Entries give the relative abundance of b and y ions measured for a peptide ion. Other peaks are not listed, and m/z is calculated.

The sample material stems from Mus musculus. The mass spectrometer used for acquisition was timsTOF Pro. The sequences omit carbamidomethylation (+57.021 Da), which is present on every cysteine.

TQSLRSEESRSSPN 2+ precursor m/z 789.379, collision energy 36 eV
317.146 | 5180 "y3"
586.331 | 3181 "b5"
647.311 | 9999 "y6"
776.353 | 5727 "y7"
802.405 | 2910 "b7"
905.396 | 5273 "y8"
931.448 | 9545 "b8"
992.428 | 6816 "y9"
1018.480 | 1999 "b9"

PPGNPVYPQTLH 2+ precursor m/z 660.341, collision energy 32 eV
463.230 | 8822 "b5"
562.298 | 9262 "b6"
595.320 | 9999 "y5"
725.362 | 9999 "b7"
758.383 | 6323 "y6"
857.452 | 5737 "y7"
950.473 | 5439 "b9"
954.504 | 2793 "y8"
1051.521 | 5000 "b10"

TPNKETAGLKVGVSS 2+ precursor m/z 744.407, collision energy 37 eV
313.151 | 5419 "b3"
441.246 | 9999 "b4"
448.240 | 7953 "y5"
570.288 | 4819 "b5"
576.335 | 3855 "y6"
671.336 | 5419 "b6"
742.373 | 7348 "b7"
746.441 | 7109 "y8"
799.394 | 4938 "b8"
817.478 | 8676 "y9"
912.479 | 4938 "b9"
918.525 | 5058 "y10"
1040.573 | 6747 "b10"
1047.568 | 5903 "y11"

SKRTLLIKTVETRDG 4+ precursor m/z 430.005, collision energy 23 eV
338.667 | 2995 "y6^2"
347.167 | 1620 "y3"
350.229 | 4170 "b6^2"
372.235 | 3481 "b3"
389.190 | 2590 "y7^2"
406.771 | 5790 "b7^2"
448.215 | 6679 "y4"
453.238 | 2671 "y8^2"
470.819 | 2348 "b8^2"
473.283 | 364 "b4"
509.780 | 2146 "y9^2"
521.343 | 3523 "b9^2"
566.322 | 4250 "y10^2"
570.877 | 2510 "b10^2"
577.258 | 8178 "y5"
586.367 | 2671 "b5"
622.864 | 2186 "y11^2"
635.398 | 2754 "b11^2"
676.326 | 9999 "y6"
699.451 | 1781 "b6"
777.374 | 3603 "y7"
812.535 | 2551 "b7"
905.469 | 2915 "y8"

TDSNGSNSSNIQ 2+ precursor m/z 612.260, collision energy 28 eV
418.157 | 6523 "b4"
548.267 | 9999 "y5"
562.210 | 2898 "b6"
662.310 | 6664 "y6"
676.253 | 4782 "b7"
749.342 | 5073 "y7"
763.285 | 4348 "b8"
806.364 | 6811 "y8"
964.360 | 8983 "b10"
1077.444 | 5795 "b11"

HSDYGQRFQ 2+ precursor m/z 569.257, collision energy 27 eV
340.125 | 3154 "b3"
503.188 | 3049 "b4"
560.210 | 3369 "b5"
578.305 | 2566 "y4"
635.326 | 3903 "y5"
688.269 | 1177 "b6"
798.389 | 3423 "y6"
913.416 | 4277 "y7"
1000.448 | 9999 "y8"

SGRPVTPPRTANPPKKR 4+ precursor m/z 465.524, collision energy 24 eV
301.162 | 4860 "b3"
303.214 | 5605 "y2"
313.211 | 4111 "y5^2"
431.309 | 5981 "y3"
497.283 | 4392 "b5"
528.362 | 5512 "y4"
560.815 | 4206 "b11^2"
582.852 | 4484 "y10^2"
598.331 | 5888 "b6"
617.836 | 9999 "b12^2"
625.414 | 5795 "y5"
631.378 | 7382 "y11^2"
666.363 | 3925 "b13^2"
681.902 | 9721 "y12^2"
739.457 | 5234 "y6"
778.936 | 9066 "b15^2"
810.494 | 1963 "y7"
911.542 | 4299 "y8"

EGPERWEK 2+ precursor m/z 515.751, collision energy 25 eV
413.167 | 7636 "b4"
462.235 | 5590 "y3"
569.268 | 2258 "b5"
618.336 | 9999 "y4"
747.378 | 7851 "y5"
755.347 | 8173 "b6"
844.431 | 5698 "y6"
884.390 | 8710 "b7"
901.453 | 5053 "y7"

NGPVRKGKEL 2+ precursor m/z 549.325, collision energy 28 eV
368.193 | 1960 "b4"
389.239 | 1726 "y3"
446.261 | 5805 "y4"
524.294 | 9452 "b5"
574.356 | 5019 "y5"
652.389 | 6430 "b6"
709.410 | 4587 "b7"
730.457 | 3293 "y6"
829.525 | 3176 "y7"
837.505 | 9999 "b8"
926.578 | 5136 "y8"
966.548 | 823 "b9"
983.600 | 4079 "y9"

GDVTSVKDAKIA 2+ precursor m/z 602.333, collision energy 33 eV
331.234 | 6205 "y3"
373.172 | 9911 "b4"
402.271 | 5170 "y4"
460.204 | 5429 "b5"
517.298 | 3447 "y5"
559.272 | 4826 "b6"
645.393 | 7846 "y6"
744.461 | 5087 "y7"
802.394 | 6723 "b8"
831.493 | 9999 "y8"
873.431 | 8876 "b9"
932.541 | 7499 "y9"
1001.526 | 7328 "b10"
1031.609 | 3794 "y10"

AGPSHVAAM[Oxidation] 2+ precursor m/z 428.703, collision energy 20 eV
308.127 | 2927 "y3"
407.196 | 3811 "y4"
450.210 | 4253 "b5"
549.278 | 4309 "b6"
620.315 | 4365 "b7"
631.287 | 2265 "y6"
691.352 | 9999 "b8"
728.340 | 9501 "y7"
785.361 | 6020 "y8"

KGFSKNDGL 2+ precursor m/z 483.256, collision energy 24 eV
333.192 | 2413 "b3"
420.224 | 6323 "b4"
546.288 | 4367 "y5"
633.320 | 9999 "y6"
662.362 | 6894 "b6"
777.389 | 2759 "b7"
780.389 | 5400 "y7"
834.410 | 6323 "b8"
837.410 | 6894 "y8"